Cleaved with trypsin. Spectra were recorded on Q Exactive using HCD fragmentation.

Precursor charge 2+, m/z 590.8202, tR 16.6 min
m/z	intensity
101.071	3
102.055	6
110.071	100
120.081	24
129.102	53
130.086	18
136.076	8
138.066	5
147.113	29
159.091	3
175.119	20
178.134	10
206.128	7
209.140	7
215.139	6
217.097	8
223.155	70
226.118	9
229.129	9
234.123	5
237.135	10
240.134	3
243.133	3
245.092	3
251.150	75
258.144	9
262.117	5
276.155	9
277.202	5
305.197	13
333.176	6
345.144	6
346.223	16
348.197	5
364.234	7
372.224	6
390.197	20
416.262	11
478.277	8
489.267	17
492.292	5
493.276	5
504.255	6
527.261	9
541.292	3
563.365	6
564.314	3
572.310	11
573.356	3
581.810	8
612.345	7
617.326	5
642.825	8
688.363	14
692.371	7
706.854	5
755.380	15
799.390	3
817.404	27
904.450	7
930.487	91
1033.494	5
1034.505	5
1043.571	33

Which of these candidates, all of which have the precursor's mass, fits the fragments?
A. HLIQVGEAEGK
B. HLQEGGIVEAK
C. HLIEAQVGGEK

C; HLIEAQVGGEK. Matched b and y ions: 8 for A, 4 for B and 15 for C.

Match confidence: 0.99
Peak annotations:
110.07 → imm(H)
930.49 → y9
251.15 → b2
223.16 → a2
129.10 → y1-H2O
1043.57 → y10
147.11 → y1
817.40 → y8
390.20 → y4
130.09 → y1-NH3
489.27 → y5
346.22 → b3-H2O
688.36 → y7
258.14 → y2-H2O
276.16 → y2
581.81 → precursor-H2O++
364.23 → b3
692.37 → b6
215.14 → int IE-CO
102.06 → imm(E)
333.18 → y3
493.28 → b4
617.33 → y6
243.13 → int IE
799.39 → y8-H2O
101.07 → imm(Q)
564.31 → b5